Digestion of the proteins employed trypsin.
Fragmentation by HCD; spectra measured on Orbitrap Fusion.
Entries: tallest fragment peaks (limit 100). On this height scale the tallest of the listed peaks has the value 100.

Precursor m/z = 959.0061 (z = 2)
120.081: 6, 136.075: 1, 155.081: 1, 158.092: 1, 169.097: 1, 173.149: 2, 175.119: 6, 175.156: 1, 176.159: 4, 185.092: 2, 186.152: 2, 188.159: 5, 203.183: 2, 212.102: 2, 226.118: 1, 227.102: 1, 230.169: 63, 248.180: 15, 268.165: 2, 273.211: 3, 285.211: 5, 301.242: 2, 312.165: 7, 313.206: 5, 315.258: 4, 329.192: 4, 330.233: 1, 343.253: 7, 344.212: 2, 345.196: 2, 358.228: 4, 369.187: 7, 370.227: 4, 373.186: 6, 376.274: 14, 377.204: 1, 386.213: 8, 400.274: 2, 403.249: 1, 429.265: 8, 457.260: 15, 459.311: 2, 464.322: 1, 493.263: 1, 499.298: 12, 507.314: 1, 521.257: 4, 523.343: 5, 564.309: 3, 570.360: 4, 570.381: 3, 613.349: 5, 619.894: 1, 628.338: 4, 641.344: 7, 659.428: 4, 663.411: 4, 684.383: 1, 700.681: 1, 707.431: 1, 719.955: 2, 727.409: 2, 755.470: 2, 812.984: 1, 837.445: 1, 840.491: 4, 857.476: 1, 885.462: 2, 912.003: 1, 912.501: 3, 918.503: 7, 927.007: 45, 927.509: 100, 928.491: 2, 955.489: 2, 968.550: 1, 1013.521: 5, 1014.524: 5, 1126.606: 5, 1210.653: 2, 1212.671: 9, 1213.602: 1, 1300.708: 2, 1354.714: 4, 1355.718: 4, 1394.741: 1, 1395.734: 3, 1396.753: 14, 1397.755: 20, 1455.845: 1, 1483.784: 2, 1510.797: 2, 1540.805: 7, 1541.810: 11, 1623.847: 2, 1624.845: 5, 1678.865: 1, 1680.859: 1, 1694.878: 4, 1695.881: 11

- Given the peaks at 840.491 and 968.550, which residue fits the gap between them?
  The separation is 128.059, consistent with glutamine (Q) at residue mass 128.059.

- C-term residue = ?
  Arginine (R).

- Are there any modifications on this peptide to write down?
  Yep: a TMT 6/10/11-plex tag on the N-terminus and oxidation on M1.

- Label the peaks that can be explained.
  y1 +R (175.119), y3 +PG (329.192), y4 +G (386.213), y5 +L (499.298), y6 +E (628.338), y7 +V (727.409), y8 +L (840.491), y9 +Q (968.550), y11 +PF (1212.671), y13 +PS (1396.753), y14 +S (1483.784), y15 +G (1540.805), b1 +[+229.1629]-M[+15.9949] (377.204), b3 +GS (521.257), y1-NH3 (158.092), y3-NH3 (312.165), y4-NH3 (369.187), y12-H2O++ (641.344), b2-CH4SO (370.227), b3-CH4SO (457.260), b7-CH4SO (885.462), b8-CH4SO (1013.521), b9-CH4SO (1126.606), b11-CH4SO (1354.714), a3 (493.263), prec-CH4SO++ (927.007), immonium F (120.081), tag ion (230.169), b8-CH4SO M+1 (1014.524), b11-CH4SO M+1 (1355.718), y13 M+1 (1397.755), y15 M+1 (1541.810)

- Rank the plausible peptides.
  [+229.1629]-M[+15.9949]GSPSPFQLVELGPGR
Chance of being right: 99%

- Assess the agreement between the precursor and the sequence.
  Calculation gives m/z 959.0087, hence an error of -2.7 ppm.